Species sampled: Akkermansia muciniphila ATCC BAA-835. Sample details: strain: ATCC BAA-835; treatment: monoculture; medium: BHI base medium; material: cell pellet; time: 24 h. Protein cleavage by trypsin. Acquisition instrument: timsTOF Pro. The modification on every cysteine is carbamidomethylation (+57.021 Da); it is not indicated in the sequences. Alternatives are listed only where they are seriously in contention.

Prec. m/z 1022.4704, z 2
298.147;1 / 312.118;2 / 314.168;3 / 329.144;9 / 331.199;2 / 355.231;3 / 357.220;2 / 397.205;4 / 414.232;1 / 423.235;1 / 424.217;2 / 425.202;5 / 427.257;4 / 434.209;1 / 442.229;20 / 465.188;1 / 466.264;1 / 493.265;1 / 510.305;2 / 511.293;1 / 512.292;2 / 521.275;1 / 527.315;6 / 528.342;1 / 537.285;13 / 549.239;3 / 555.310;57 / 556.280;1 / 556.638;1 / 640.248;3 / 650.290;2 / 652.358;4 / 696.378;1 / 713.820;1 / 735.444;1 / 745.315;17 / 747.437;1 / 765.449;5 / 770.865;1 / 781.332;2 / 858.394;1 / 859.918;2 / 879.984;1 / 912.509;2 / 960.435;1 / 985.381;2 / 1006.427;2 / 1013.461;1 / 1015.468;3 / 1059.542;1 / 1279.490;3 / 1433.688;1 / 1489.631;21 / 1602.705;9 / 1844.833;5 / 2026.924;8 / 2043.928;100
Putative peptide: QAELLPIFM[Oxidation]GM[Oxidation]MTDMQR [probable]
Chemical formula: C86H142N22O27S4
Monoisotopic mass: 2042.9298 Da
Precursor error: -1.7 ppm
Bonds covered: 11 of 16
Organism: Akkermansia muciniphila
Precursor neutral mass: 2042.926 Da
Peak identities: 312.118 is b3-NH3, 314.168 is internal-AEL, 329.144 is b3, 414.232 is a4, 424.217 is b4-H2O, 425.202 is b4-NH3, 442.229 is b4, 527.315 is a5, 549.239 is y4, 555.310 is b5, 640.248 is y10^2, 650.290 is y5, 652.358 is b6, 745.315 is y12^2, 747.437 is b7-H2O, 765.449 is b7, 781.332 is y6, 858.394 is y14^2, 912.509 is b8, 985.381 is y8, 1013.461 is precursor-H2O^2, 1059.542 is b9, 1279.490 is y10, 1489.631 is y12, 1602.705 is y13, 1844.833 is y15, 2043.928 is precursor